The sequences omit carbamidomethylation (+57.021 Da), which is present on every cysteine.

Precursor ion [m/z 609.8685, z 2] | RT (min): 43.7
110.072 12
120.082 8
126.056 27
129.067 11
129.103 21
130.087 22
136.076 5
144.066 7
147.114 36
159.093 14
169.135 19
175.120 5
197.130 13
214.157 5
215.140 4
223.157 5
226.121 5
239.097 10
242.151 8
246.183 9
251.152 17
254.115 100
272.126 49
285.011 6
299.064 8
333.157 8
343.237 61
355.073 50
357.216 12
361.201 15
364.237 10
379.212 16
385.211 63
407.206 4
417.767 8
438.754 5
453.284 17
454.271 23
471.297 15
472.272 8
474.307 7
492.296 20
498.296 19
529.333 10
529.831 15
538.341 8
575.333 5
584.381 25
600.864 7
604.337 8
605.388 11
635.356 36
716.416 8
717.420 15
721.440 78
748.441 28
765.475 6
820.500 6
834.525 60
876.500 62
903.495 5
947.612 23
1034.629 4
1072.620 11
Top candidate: [+42.0106]-TQILHIQPVK
Confidence in the match: almost certain
Modified residues: acetylation on the N-terminus
Chemical formula: C56H95N15O15
Calculated mass: 1217.7132 Da
Precursor mass error: +7.6 ppm
Explained intensity: 78%
Cleavages seen: 9 of 9
Source protein: tRNA wybutosine-synthesizing protein 2 homolog (TRMT12, Q53H54)
Protein's organism: Homo sapiens
Neutral mass: 1217.722 Da
Stretches of unproven order: none
Assignments:
110.072 12 H immonium
120.082 8 unknown
126.056 27 unknown
129.067 11 unknown
129.103 21 y1-18
130.087 22 y1-17
136.076 5 unknown
144.066 7 b1
147.114 36 y1
159.093 14 unknown
169.135 19 int PV-28
175.120 5 unknown
197.130 13 int PV
214.157 5 int QI-28
215.140 4 unknown
223.157 5 int LH-28
226.121 5 int QP
239.097 10 unknown
242.151 8 int QI
246.183 9 y2
251.152 17 int LH
254.115 100 b2-18
272.126 49 b2
285.011 6 unknown
299.064 8 unknown
333.157 8 unknown
343.237 61 y3
355.073 50 unknown
357.216 12 a3
361.201 15 unknown
364.237 10 int ILH
379.212 16 int HIQ
385.211 63 b3
407.206 4 unknown
417.767 8 y7^2
438.754 5 b7^2
453.284 17 y4-18
454.271 23 y4-17
471.297 15 y4
472.272 8 unknown
474.307 7 y8^2
492.296 20 int QILH
498.296 19 b4
529.333 10 unknown
529.831 15 y9-17^2
538.341 8 y9^2
575.333 5 unknown
584.381 25 y5
600.864 7 parent-18^2
604.337 8 unknown
605.388 11 unknown
635.356 36 b5
716.416 8 unknown
717.420 15 unknown
721.440 78 y6
748.441 28 b6
765.475 6 unknown
820.500 6 unknown
834.525 60 y7
876.500 62 b7
903.495 5 unknown
947.612 23 y8
1034.629 4 unknown
1072.620 11 b9

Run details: The sample material stems from Homo sapiens. The protease here was trypsin. MS2 fragmentation method: HCD.